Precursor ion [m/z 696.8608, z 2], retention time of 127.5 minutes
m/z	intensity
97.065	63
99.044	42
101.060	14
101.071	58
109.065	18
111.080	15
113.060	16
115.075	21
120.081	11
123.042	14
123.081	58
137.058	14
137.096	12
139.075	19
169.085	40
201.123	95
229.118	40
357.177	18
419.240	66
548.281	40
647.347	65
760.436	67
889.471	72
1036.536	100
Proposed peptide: DLQFELVEPFR - confident
Modified residues: none
Chemical formula: C65H97N15O19
Calculated monoisotopic mass: 1391.7085 Da
Mass error: -1.1 ppm
Bond coverage: 7 of 10
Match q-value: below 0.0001
Species: Chlamydomonas reinhardtii
Order not fixed by the main ion series: D1-L2, P9-R11
Assigned peaks:
y3	419.240
y4	548.281
y5	647.347
y6	760.436
y7	889.471
y8	1036.536
b2	229.118
b3	357.177
a2	201.123
Q immonium	101.071
F immonium	120.081

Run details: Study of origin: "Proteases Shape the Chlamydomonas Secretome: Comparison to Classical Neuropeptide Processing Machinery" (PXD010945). The biological material was derived from Chlamydomonas reinhardtii. Sample details: material: soluble secretome of mating gametes; extract: SDS-PAGE gel slice, tryptic digest. The proteins were cleaved with trypsin. Data were collected on Orbitrap Fusion.